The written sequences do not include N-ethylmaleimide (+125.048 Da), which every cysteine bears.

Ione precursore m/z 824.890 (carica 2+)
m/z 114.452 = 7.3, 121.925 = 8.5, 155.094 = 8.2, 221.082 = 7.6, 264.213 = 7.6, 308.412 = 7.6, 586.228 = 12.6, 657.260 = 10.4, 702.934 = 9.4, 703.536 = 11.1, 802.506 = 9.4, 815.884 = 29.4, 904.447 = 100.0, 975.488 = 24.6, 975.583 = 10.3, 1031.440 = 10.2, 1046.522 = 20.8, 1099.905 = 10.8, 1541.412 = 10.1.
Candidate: QVNNM(ox)AAPSGTASTQR
Estimated confidence: 60%
Measured neutral mass: 1647.765 Da
Fragment matches: y(9) (904.447) | y(10) +A (975.488) | y(11) +A (1046.522) | b(5)-NH3 (586.228) | b(6)-NH3 (657.260) | precursor-H2O^2 (815.884)

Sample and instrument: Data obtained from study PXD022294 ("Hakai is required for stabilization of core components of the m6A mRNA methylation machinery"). Species sampled: Drosophila melanogaster. Sample details: strain: S2R+; material: cells; genotype: control knockdown (lacZ dsRNA). Proteins were proteolysed with trypsin. Peptides were fragmented with HCD and the spectra were recorded on Q Exactive Plus.